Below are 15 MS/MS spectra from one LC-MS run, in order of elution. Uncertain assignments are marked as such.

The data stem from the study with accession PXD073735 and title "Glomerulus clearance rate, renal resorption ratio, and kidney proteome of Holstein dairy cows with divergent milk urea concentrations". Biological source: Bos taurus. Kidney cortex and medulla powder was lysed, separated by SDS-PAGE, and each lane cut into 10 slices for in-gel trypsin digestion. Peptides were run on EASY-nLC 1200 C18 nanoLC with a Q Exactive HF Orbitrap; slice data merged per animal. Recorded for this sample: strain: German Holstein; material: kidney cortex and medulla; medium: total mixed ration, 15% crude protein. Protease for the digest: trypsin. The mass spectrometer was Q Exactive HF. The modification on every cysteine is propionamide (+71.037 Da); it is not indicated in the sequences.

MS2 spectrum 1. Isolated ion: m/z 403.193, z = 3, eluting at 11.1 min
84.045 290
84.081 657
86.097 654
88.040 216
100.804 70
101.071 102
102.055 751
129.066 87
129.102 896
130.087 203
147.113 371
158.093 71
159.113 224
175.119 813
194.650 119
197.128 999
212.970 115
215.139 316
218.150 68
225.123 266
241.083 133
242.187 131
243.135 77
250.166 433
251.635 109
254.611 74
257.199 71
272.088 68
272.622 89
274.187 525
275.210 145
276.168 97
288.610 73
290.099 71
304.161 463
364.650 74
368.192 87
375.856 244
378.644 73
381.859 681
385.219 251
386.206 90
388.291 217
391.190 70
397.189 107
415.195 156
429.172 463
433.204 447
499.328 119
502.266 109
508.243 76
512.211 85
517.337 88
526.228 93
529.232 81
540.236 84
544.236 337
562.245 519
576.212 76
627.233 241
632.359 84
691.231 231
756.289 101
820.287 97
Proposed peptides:
#1 (fo)-ERDM(ox)DELKK: 50%
Peak assignments: y1 = 147.113; y2 = 275.210; y3 = 388.291; y3^2 = 194.650; y4 = 517.337; y5 = 632.359; b3 = 429.172; b4 = 576.212; b4^2 = 288.610; b5 = 691.231; b6 = 820.287; y1-H2O = 129.102; y1-NH3 = 130.087; y2-H2O = 257.199; y4-H2O = 499.328; y4-H2O^2 = 250.166; b4-CH4SO = 512.211; b5-CH4SO = 627.233; parent-CH4SO^3 = 381.859; parent-H2O^3 = 397.189; imm E-H2O = 84.045; imm K-NH3 = 84.081; imm L/I = 86.097; imm D = 88.040; imm E = 102.055

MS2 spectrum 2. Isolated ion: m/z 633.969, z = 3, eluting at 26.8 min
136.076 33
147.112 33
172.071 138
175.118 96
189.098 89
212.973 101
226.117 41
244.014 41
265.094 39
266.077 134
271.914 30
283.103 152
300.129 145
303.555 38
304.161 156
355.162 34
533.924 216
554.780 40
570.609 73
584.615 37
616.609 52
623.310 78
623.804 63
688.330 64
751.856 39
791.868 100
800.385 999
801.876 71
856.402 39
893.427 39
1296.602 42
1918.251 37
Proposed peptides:
#1 NGQPQEHYWLRGEER as its M+1 isotope: 99%
Peak assignments: y1 = 175.118; y2 = 304.161; y8^2 = 554.780; y9^2 = 623.310; y11^2 = 751.856; y12^2 = 800.385; y12^3 = 533.924; b2 = 172.071; b3 = 300.129; y12-NH3^2 = 791.868; b3-NH3 = 283.103; QP internal = 226.117; PQE internal = 355.162; imm Y = 136.076

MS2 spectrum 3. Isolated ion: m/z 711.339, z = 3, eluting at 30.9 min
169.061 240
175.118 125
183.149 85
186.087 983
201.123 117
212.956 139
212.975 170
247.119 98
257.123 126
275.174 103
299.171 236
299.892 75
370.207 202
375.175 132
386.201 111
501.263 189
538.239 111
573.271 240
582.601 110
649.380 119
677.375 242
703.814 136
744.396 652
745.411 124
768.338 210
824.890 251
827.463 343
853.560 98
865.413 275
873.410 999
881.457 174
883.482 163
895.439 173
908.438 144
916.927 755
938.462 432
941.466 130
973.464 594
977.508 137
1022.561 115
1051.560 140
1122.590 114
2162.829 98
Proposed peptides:
#1 GQISPIEQGPNDNTYEGRR as its M+1 isotope: 90%
Peak assignments: y1 = 175.118; y7 = 895.439; y12^2 = 703.814; y13^2 = 768.338; y14^2 = 824.890; y15^2 = 873.410; y16^2 = 916.927; y17^2 = 973.464; b2 = 186.087; b3 = 299.171; b4 = 386.201; b2-NH3 = 169.061; IS internal = 201.123

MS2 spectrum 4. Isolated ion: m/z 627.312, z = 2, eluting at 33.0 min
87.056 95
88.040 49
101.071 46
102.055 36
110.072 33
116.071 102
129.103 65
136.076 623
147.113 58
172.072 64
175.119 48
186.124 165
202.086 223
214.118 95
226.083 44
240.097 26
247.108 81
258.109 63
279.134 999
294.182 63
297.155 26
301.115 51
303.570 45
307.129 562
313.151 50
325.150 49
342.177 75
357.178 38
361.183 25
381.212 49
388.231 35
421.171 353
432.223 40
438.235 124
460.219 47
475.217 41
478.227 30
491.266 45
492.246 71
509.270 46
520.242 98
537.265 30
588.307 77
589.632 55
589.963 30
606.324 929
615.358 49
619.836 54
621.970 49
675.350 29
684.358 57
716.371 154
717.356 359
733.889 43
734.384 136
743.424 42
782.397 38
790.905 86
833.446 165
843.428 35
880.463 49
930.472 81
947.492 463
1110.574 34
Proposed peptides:
#1 YE(me)NVQPAGSFK: 90%
Peak assignments: y1 = 147.113; y2 = 294.182; y3 = 381.212; y4 = 438.235; y5 = 509.270; y6 = 606.324; y7 = 734.384; y8 = 833.446; y9 = 947.492; b2 = 307.129; b3 = 421.171; b4 = 520.242; y1-H2O = 129.103; y5-H2O = 491.266; y5-NH3 = 492.246; y6-H2O = 588.307; y7-H2O = 716.371; y7-NH3 = 717.356; y9-NH3 = 930.472; y10-NH3^2 = 537.265; a2 = 279.134; NV-CO internal = 186.124; NV internal = 214.118; E(me)N-H2O internal = 240.097; E(me)N internal = 258.109; QPA internal = 297.155; PAGS internal = 313.151; NVQ internal = 342.177; E(me)NV internal = 357.178; PAGSF internal = 460.219; imm N = 87.056; imm Q = 101.071; imm Y = 136.076

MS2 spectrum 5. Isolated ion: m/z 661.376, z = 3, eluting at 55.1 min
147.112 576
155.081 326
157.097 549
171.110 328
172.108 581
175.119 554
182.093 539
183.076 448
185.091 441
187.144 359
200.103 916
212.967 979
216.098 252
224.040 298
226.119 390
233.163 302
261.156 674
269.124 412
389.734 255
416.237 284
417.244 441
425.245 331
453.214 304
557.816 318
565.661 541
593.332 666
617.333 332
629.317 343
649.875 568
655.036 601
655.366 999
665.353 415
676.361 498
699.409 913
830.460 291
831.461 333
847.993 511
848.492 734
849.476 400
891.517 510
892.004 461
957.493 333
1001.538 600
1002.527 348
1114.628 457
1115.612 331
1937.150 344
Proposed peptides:
#1 QASPSIVIALAGNKADLANK as its M+1 isotope: 90%
Peak assignments: y1 = 147.112; y2 = 261.156; y10 = 1001.538; y11 = 1114.628; y11^2 = 557.816; y12^2 = 593.332; y13^2 = 649.875; y14^2 = 699.409; y17^2 = 847.993; y17^3 = 565.661; y18^2 = 891.517; b2 = 200.103; b2-H2O = 182.093; b2-NH3 = 183.076; b3-H2O = 269.124; b5-H2O = 453.214; b7-H2O = 665.353; b9-H2O = 849.476; a2 = 172.108; parent-H2O^3 = 655.036; parent-NH3^3 = 655.366; SP-CO internal = 157.097; SP internal = 185.091; y17^2 M+1 = 848.492

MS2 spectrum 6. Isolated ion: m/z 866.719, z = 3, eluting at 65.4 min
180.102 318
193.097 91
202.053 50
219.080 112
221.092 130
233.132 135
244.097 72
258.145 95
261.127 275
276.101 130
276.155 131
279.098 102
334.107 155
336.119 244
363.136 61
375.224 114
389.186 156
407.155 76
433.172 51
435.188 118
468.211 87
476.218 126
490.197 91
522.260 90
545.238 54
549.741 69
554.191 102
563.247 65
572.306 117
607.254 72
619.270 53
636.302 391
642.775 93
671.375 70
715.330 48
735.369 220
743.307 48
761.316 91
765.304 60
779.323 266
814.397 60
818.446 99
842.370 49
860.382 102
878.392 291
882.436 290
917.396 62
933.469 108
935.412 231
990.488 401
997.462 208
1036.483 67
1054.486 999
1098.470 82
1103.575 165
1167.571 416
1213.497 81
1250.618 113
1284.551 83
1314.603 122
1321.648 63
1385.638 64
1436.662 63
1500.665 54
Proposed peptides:
#1 IM(ox)QSSSEVGYDAMLGDFVNM(diox)VEK: 55%
#2 IM(ox)QSSSEVGYDAM(diox)LGDFVNMVEK: 25%
The doubt is over which residue is modified.
Peak assignments (first sequence): y2 = 276.155; y3 = 375.224; y11 = 1314.603; y12 = 1385.638; y13 = 1500.665; b2 = 261.127; b3 = 389.186; b4 = 476.218; b5 = 563.247; b7 = 779.323; b8 = 878.392; b9 = 935.412; b10 = 1098.470; b11 = 1213.497; b12 = 1284.551; y2-H2O = 258.145; b5-H2O = 545.238; b7-CH4SO = 715.330; b7-H2O = 761.316; b8-CH4SO = 814.397; b8-H2O = 860.382; b9-H2O = 917.396; a2 = 233.132; GYD internal = 336.119; GYDA internal = 407.155; VGYD internal = 435.188

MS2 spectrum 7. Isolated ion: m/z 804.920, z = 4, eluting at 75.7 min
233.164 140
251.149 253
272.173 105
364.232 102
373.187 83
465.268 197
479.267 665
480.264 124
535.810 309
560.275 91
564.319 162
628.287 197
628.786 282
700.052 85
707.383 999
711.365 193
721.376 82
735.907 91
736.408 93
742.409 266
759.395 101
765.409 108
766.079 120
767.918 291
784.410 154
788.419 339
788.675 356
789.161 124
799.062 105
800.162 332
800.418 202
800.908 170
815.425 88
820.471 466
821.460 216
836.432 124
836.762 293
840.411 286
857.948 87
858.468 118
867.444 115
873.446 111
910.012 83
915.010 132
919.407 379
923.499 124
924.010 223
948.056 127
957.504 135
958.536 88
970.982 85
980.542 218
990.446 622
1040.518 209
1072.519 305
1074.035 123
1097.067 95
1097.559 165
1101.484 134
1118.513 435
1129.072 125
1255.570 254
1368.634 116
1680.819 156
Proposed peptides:
#1 GRPAPLDLHLGM(ox)FLPTLLHQATEEQQER as its M+3 isotope: 99%
Peak assignments: y4 = 560.275; y7 = 919.407; y8 = 990.446; y9 = 1118.513; y10 = 1255.570; y10^2 = 628.287; y11 = 1368.634; y14^2 = 840.411; y18^2 = 1072.519; y19^2 = 1129.072; y21^3 = 836.432; b5 = 479.267; b7 = 707.383; b8 = 820.471; b10^2 = 535.810; b11^2 = 564.319; b13^2 = 711.365; b14^2 = 767.918; b17^2 = 923.499; y9-NH3 = 1101.484; y18-CH4SO^2 = 1040.518; y19-CH4SO^2 = 1097.067; b14-NH3^2 = 759.395; b16-H2O^2 = 857.948; b17-NH3^2 = 915.010; LH internal = 251.149; LHL internal = 364.232; y10^2 M+1 = 628.786; y21^3 M+1 = 836.762; y19-CH4SO^2 M+1 = 1097.559

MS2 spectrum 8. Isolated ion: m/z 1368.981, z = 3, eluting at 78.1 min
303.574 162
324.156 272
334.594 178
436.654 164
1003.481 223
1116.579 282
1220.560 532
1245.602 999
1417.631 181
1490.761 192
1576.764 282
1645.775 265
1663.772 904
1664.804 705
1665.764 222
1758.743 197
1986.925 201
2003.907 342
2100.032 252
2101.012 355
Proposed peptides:
#1 ADEAFEALRIEPFSSPPELPDVM(ox)KPQDSGSSANEQAVQ as its M+2 isotope: 55%
Peak assignments: y14 = 1417.631; y19 = 2003.907; y23^2 = 1220.560; b9 = 1003.481; b10 = 1116.579; b11 = 1245.602; b14 = 1576.764; b15 = 1663.772; b18 = 1986.925; b19 = 2100.032; b15-H2O = 1645.775; PPE internal = 324.156

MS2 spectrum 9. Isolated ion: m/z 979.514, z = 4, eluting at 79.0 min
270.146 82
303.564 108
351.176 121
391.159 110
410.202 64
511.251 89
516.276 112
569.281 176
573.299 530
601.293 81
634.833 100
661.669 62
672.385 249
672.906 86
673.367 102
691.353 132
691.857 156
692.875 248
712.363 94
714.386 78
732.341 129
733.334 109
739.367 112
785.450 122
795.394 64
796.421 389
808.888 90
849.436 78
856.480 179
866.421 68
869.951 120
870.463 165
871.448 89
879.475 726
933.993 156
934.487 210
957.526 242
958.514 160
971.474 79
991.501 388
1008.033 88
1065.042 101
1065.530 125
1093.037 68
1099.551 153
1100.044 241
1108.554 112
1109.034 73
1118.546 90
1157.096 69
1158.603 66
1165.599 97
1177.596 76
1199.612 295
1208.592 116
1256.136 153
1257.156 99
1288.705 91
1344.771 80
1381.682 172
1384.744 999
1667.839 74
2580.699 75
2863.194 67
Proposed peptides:
#1 NVHFAYPARPEVPIFQDFSLSIPSGSVTALVGPSGAGK as its M+2 isotope: 90%
Peak assignments: y6 = 516.276; y7 = 573.299; y9 = 785.450; y10 = 856.480; y11 = 957.526; y16 = 1384.744; y16^2 = 692.875; b3 = 351.176; b5 = 569.281; b6 = 732.341; b12 = 1381.682; b12^2 = 691.353; b14^2 = 796.421; b15^2 = 869.951; b16^2 = 933.993; b17^2 = 991.501; b18^2 = 1065.042; b19^2 = 1108.554; b19^3 = 739.367; b21^2 = 1208.592; b33^3 = 1165.599; b19-H2O^2 = 1099.551; b19-NH3^2 = 1100.044; b21-H2O^2 = 1199.612; b22-H2O^2 = 1256.136; FQD internal = 391.159; PIFQD internal = 601.293; b12^2 M+1 = 691.857; b16^2 M+1 = 934.487

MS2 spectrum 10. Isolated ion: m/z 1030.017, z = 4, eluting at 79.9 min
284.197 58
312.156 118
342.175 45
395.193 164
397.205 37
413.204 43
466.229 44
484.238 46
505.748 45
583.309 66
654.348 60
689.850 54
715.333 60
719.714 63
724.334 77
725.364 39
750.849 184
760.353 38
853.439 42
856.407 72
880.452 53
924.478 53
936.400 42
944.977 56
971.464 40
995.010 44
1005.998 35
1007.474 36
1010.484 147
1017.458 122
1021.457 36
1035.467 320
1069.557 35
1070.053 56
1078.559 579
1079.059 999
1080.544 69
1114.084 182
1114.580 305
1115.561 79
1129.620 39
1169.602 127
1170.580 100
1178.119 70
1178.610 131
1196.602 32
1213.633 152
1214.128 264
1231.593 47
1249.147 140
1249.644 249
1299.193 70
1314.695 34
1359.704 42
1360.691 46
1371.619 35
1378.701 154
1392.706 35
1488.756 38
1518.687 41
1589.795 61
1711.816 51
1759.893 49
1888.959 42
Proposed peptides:
#1 GLLSDSM(ox)TDVPVDTAVAAQAPAVEGLTETEAEELRAELAK as its M+3 isotope: 90%
Peak assignments: y10 = 1129.620; y12 = 1359.704; y13 = 1488.756; y14 = 1589.795; y16 = 1759.893; y16^2 = 880.452; y17 = 1888.959; y17^2 = 944.977; y20^2 = 1078.559; y21^2 = 1114.084; y22^2 = 1178.119; y23^2 = 1213.633; y24^2 = 1249.147; b3 = 284.197; b9 = 936.400; b10 = 1035.467; b12 = 1231.593; b15 = 1518.687; y20-H2O^2 = 1069.557; y20-NH3^2 = 1070.053; y22-NH3^2 = 1169.602; b10-CH4SO = 971.464; b10-H2O = 1017.458; a10 = 1007.474; DVP internal = 312.156; AAQA internal = 342.175; PAVE internal = 397.205; TDVP internal = 413.204; PVDTA internal = 484.238; PVDTAV internal = 583.309; y20^2 M+1 = 1079.059; y21^2 M+1 = 1114.580; y22^2 M+1 = 1178.610; y23^2 M+1 = 1214.128; y24^2 M+1 = 1249.644

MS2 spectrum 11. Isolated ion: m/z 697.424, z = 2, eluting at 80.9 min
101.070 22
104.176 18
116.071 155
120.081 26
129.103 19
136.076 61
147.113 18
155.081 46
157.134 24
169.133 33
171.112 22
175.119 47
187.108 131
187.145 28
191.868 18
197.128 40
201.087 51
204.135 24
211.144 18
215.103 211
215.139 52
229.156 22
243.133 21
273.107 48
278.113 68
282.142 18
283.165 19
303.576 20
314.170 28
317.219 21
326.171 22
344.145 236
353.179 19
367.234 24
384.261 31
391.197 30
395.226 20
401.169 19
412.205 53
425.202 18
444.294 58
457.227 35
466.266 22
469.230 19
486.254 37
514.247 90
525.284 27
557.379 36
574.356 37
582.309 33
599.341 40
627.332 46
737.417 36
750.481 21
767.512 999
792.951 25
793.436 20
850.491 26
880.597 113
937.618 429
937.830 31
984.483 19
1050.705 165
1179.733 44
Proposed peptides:
#1 AE(me)ELGLPILGVLR: 85%
Peak assignments: y1 = 175.119; y4 = 444.294; y5 = 557.379; y7 = 767.512; y7^2 = 384.261; y8 = 880.597; y9 = 937.618; y10 = 1050.705; y11 = 1179.733; b2 = 215.103; b3 = 344.145; b4 = 457.227; b5 = 514.247; b6 = 627.332; y7-NH3 = 750.481; a2 = 187.108; a5 = 486.254; a6 = 599.341; LG internal = 171.112; LP internal = 211.144; EL-CO internal = 215.139; EL internal = 243.133; E(me)E internal = 273.107

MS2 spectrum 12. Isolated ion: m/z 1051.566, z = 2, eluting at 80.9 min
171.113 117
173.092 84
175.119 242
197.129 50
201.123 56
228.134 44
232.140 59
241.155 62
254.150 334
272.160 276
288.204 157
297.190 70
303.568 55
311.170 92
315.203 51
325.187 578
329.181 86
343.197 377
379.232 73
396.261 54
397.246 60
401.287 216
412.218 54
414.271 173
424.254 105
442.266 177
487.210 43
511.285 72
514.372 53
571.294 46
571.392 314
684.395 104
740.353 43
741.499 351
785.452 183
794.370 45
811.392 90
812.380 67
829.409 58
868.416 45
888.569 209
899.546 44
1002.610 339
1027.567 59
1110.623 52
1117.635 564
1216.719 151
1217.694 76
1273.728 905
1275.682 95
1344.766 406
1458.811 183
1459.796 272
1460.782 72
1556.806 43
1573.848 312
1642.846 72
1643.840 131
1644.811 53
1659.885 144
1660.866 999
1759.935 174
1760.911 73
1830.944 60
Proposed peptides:
#1 GLTAVSNN(deam)AGVDNFGLGLLLR: 55%
#2 GLTAVSN(deam)NAGVDNFGLGLLLR: 40%
The doubt is over which residue is modified.
Peak assignments (first sequence): y1 = 175.119; y2 = 288.204; y3 = 401.287; y4 = 514.372; y5 = 571.392; y7 = 741.499; y8 = 888.569; y9 = 1002.610; y10 = 1117.635; y12 = 1273.728; y13 = 1344.766; y14 = 1459.796; y15 = 1573.848; y16 = 1660.866; y17 = 1759.935; b2 = 171.113; b3 = 272.160; b4 = 343.197; b5 = 442.266; b9 = 829.409; y15-NH3 = 1556.806; y16-H2O = 1642.846; y16-NH3 = 1643.840; b3-H2O = 254.150; b4-H2O = 325.187; b5-H2O = 424.254; b6-H2O = 511.285; b8-H2O = 740.353; b9-H2O = 811.392; b9-NH3 = 812.380; b10-H2O = 868.416; a4 = 315.203; a5 = 414.271; TA internal = 173.092; AGV internal = 228.134

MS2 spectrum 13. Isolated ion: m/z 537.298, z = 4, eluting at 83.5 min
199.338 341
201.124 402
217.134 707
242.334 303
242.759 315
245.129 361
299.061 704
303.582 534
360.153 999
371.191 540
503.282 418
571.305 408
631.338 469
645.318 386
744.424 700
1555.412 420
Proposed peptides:
#1 IEQLSPFPFDLLLQEVQK as its M+2 isotope: 90%
Peak assignments: y4 = 503.282; y5 = 631.338; y6 = 744.424; b3 = 371.191; b5 = 571.305; PFD internal = 360.153

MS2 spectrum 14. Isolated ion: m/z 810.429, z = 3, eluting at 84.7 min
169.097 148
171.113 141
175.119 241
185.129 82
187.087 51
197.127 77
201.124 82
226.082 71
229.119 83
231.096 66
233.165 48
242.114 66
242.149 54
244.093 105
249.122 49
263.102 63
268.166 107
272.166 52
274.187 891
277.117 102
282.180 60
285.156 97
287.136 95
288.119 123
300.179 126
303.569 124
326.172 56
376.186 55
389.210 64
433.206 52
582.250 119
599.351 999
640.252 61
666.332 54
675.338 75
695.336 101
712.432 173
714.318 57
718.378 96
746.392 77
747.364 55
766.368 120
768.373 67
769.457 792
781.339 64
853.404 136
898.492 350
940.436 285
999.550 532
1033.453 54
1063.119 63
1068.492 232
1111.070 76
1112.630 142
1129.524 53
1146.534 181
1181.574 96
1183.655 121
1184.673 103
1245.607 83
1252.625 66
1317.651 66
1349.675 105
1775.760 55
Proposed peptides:
#1 GLNEDELLDFVALTEGLPLDVR as its M+1 isotope: 99%
Peak assignments: y1 = 175.119; y2 = 274.187; y3 = 389.210; y5 = 599.351; y5^2 = 300.179; y6 = 712.432; y7 = 769.457; y8 = 898.492; y9 = 999.550; y10 = 1112.630; y11 = 1183.655; b2 = 171.113; b3 = 285.156; b10 = 1146.534; b11 = 1245.607; b6-H2O = 640.252; AL internal = 185.129; LD-CO internal = 201.124; NE-H2O internal = 226.082; LD internal = 229.119; TE internal = 231.096; NE internal = 244.093; DF internal = 263.102; GLP internal = 268.166; TEG internal = 288.119; PLD internal = 326.172; LDF internal = 376.186; DFVA internal = 433.206

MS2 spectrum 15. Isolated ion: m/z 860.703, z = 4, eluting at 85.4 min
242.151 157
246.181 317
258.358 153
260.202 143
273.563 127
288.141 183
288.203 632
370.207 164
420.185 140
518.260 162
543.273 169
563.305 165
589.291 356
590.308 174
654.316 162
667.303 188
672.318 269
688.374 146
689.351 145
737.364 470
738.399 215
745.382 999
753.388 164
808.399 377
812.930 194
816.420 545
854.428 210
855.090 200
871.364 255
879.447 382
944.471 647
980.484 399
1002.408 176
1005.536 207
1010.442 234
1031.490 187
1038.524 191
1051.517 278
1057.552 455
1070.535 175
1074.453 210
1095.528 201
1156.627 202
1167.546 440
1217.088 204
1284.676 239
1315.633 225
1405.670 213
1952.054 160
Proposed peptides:
#1 GSDVALEVM(ox)DNALLALQGPTAAQVLQAGVADDLR as its M+2 isotope: 80%
#2 GSDVALEVM(ox)DN(deam)ALLALQGPTAAQVLQAGVADDLR as its M+1 isotope: 5%
Either deamidation, or the instrument picked a heavier isotope.
Peak assignments (first sequence): y2 = 288.203; y4 = 518.260; y5 = 589.291; y6 = 688.374; y7 = 745.382; y8 = 816.420; y9 = 944.471; y10 = 1057.552; y11 = 1156.627; y12 = 1284.676; y16^2 = 812.930; b6 = 543.273; b7 = 672.318; b7-H2O = 654.316; b8-H2O = 753.388; b9-CH4SO = 854.428; LQ internal = 242.151; ALQG internal = 370.207